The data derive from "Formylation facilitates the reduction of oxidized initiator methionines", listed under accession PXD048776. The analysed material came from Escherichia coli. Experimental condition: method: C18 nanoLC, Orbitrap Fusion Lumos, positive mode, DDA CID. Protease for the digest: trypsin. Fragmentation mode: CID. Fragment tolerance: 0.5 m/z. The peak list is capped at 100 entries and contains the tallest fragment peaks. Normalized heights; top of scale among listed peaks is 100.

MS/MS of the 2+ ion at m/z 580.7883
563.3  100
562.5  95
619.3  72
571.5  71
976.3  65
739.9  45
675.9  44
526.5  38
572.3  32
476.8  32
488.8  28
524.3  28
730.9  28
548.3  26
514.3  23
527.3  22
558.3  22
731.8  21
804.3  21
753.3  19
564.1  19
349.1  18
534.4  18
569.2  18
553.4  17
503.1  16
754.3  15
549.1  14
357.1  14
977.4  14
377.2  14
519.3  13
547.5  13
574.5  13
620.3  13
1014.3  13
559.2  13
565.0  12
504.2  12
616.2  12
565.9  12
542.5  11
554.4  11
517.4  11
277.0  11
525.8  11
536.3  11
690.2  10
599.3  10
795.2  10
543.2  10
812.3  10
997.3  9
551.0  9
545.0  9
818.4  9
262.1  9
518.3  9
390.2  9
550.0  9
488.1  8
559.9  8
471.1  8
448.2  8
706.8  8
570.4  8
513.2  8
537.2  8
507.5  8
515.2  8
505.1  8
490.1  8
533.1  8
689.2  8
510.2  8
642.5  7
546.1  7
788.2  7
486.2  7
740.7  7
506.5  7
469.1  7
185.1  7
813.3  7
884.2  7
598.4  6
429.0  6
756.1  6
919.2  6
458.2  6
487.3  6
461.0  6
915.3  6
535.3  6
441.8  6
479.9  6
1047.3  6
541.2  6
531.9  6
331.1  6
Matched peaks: 185.1 = b2, 331.1 = y2-18, 349.1 = y2, 357.1 = b4, 448.2 = y3, 471.1 = b5, 488.8 = y8^2, 524.3 = y9^2, 562.5 = y4, 571.5 = precursor-18^2, 599.3 = b6, 690.2 = y5, 795.2 = b8-17, 804.3 = y6, 812.3 = b8, 919.2 = y7, 976.3 = y8, 977.4 = y8+i, 997.3 = b9-17, 1014.3 = b9, 1047.3 = y9
Peptide call: LAGDNQNVW(ox)K
Confidence: fairly confident, 90%
Formula: C50H77N15O17 | Theoretical neutral mass: 1159.5622 Da | Error: -0.1 ppm | Explained intensity: 29% | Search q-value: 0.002 | Taxon: Escherichia coli | Residues whose order the peaks leave open: none